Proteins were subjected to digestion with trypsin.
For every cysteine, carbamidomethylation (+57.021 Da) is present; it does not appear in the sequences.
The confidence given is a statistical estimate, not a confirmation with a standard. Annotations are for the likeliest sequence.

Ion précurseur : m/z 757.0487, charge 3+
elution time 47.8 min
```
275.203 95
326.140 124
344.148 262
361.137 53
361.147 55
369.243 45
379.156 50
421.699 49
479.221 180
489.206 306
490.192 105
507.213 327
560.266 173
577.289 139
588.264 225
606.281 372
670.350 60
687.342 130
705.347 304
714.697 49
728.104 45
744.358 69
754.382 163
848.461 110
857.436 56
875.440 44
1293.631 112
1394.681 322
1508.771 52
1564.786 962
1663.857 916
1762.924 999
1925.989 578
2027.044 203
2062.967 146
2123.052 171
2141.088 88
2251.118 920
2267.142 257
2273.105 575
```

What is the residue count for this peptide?
The peptide is 22 residues long.

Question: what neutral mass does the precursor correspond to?
By the relation M = (m/z − 1.00728) × 3, M is 2268.124 Da.

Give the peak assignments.
y2 (275.203) | y12 (1293.631) | y13 (1394.681) | y14^2 (754.382) | y15 (1564.786) | y16 (1663.857) | y17 (1762.924) | y18 (1925.989) | y19 (2027.044) | y20 (2141.088) | b4 (344.148) | b5 (507.213) | b6 (606.281) | b7 (705.347) | b9 (875.440) | b21 (2123.052) | b4-H2O (326.140) | b5-H2O (489.206) | b5-NH3 (490.192) | b6-H2O (588.264) | b7-H2O (687.342) | b8-H2O (744.358) | b9-H2O (857.436) | a5 (479.221) | int(NTY-H2O) (361.147) | int(NTY) (379.156)

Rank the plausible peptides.
GANTYVVGITGNFDDAQTAVKK (confidence 0.99)

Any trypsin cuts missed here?
1 (after K21).

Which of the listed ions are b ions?
b4, b5, b6, b7, b9 and b21.